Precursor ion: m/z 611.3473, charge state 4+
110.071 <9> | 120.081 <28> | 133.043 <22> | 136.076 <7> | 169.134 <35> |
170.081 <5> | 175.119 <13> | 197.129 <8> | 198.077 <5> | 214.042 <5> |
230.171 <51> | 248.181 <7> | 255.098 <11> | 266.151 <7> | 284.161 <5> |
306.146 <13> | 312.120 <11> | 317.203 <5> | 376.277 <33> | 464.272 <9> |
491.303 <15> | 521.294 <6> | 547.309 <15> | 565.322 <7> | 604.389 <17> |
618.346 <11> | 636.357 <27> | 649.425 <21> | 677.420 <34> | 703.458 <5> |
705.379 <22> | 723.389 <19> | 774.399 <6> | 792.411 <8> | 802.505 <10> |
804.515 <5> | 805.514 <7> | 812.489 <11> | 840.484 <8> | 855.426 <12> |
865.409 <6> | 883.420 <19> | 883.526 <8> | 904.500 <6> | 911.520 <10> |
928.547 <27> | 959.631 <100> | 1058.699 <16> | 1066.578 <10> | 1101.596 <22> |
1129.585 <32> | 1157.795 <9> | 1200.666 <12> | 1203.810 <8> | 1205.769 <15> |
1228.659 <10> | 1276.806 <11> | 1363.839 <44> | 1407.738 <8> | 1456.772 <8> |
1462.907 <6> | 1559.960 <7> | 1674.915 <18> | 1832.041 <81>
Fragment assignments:
| m/z | ion |
|---|---|
| 376.277 | y1 +K(+229.16) |
| 959.631 | y4 +PK(+229.16)E |
| 1058.699 | y5 +V |
| 1205.769 | y6 +F |
| 1276.806 | y7 +A |
| 1363.839 | y8 +S |
| 1462.907 | y9 +V |
| 1559.960 | y10 +P |
| 317.203 | b1 +(+229.16)-S |
| 464.272 | b2 +F |
| 565.322 | b3 +T |
| 636.357 | b4 +A |
| 723.389 | b5 +S |
| 883.420 | b6 +C(+57.02) |
| 547.309 | b3-H2O |
| 618.346 | b4-H2O |
| 705.379 | b5-H2O |
| 865.409 | b6-H2O |
| 855.426 | a6 |
| 266.151 | int(PVS-H2O) |
| 284.161 | int(PVS) |
| 306.146 | int(SAF) |
| 120.081 | imm F |
| 133.043 | imm C(cam) |
| 230.171 | intact tag |
Candidates, best first:
* (+229.16)-SFTASC(+57.02)PVSAFVPK(+229.16)EK(+229.16), 99%
Mods: a TMT 6/10/11-plex tag on the N-terminus, carbamidomethylation on C6, a TMT 6/10/11-plex tag on K14 and a TMT 6/10/11-plex tag on K16
Elemental formula: C103[13C]12H183N22[15N]3O30S
Theoretical neutral mass: 2441.3597 Da
Precursor error: +0.2 ppm
Cleavages seen: 13 of 15
Measured neutral mass: 2441.360 Da

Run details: Species sampled: Homo sapiens. The sample: strain: iPSC line with NKX2-1 GFP and SFTPC tdTomato reporters; material: iPSC-derived alveolar epithelial type 2 cells; genotype: doxycycline-inducible KRAS G12D in AAVS1; extract: whole proteome; tmt mix: doxycycline vs vehicle. Protease used: trypsin. Spectra were acquired on Q Exactive HF-X. Processing: isotope clusters collapsed and converted to charge 1; other peaks left as measured.